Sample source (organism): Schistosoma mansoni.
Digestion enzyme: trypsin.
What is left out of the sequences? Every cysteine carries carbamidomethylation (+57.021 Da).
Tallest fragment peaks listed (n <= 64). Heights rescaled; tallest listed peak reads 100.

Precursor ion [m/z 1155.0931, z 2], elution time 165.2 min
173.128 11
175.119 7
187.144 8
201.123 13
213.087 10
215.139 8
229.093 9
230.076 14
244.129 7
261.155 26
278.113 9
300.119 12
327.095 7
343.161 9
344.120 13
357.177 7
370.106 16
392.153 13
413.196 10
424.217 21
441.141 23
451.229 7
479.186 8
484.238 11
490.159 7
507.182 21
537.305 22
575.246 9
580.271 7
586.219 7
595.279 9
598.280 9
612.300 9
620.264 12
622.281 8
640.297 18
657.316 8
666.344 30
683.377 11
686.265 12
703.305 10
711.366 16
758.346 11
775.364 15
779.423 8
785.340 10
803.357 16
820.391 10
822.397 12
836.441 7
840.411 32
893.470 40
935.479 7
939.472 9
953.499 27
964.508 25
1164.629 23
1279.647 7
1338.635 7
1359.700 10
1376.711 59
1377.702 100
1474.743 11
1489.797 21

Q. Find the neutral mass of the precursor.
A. 2308.172 Da, from (m/z − 1.00728) × 2.

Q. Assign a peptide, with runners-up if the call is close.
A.
1. VTIDNNYLPDSLAGGIELYNK	fairly high, 90%

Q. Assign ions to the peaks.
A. 261.155 -> y2+ | 424.217 -> y3+ | 537.305 -> y4+ | 666.344 -> y5+ | 779.423 -> y6+ | 836.441 -> y7+ | 893.470 -> y8+ | 964.508 -> y9+ | 1164.629 -> y11+ | 1279.647 -> y12+ | 1376.711 -> y13+ | 1489.797 -> y14+ | 201.123 -> b2+ | 657.316 -> b6+ | 820.391 -> b7+ | 244.129 -> y2-NH3+ | 1359.700 -> y13-NH3+ | 640.297 -> b6-NH3+ | 803.357 -> b7-NH3+ | 173.128 -> a2+ | 300.119 -> internal-PDS | 343.161 -> internal-IDN | 344.120 -> internal-DNN | 357.177 -> internal-GGIE | 392.153 -> internal-NNY | 484.238 -> internal-PDSLA | 507.182 -> internal-DNNY

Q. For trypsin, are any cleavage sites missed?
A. There are none.

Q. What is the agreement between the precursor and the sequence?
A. Compared with the calculated m/z (1155.0866), the error amounts to +5.6 ppm.